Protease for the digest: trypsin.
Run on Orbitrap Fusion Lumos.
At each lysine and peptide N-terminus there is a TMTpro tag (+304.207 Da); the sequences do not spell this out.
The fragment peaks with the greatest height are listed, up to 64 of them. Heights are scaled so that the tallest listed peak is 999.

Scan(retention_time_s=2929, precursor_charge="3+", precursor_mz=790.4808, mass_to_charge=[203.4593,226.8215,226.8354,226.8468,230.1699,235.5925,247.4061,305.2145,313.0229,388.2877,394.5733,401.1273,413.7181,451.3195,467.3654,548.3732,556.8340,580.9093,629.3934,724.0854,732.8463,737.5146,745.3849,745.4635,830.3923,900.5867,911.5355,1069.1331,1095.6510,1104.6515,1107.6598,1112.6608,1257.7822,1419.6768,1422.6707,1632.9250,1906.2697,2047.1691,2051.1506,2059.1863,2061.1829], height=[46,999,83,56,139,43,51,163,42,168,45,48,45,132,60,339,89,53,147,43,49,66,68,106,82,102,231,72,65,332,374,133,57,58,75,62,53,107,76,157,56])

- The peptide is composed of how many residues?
  The peptide has 9 residues.

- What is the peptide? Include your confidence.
  KYPDYNKPK - secure, 99%

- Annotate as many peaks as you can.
  451.3195 (y1), 548.3732 (y2), 1257.7822 (y5), 629.3934 (y5^2+), 1632.9250 (y8), 737.5146 (b1), 900.5867 (b2), 1112.6608 (b4), 556.8340 (b4^2+), 911.5355 (b7^2+), 305.2145 (intact tag)

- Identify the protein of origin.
  Membrane protein insertase YidC (yidC, Q6MGL3), residues 36 to 44.

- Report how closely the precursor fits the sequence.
  Expected m/z 790.4826; deviation -2.3 ppm.

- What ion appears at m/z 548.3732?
  m/z 548.3732 = y2; the last 2 residues (PK), charge 1+.

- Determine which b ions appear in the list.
  b1, b2, b4 and b7.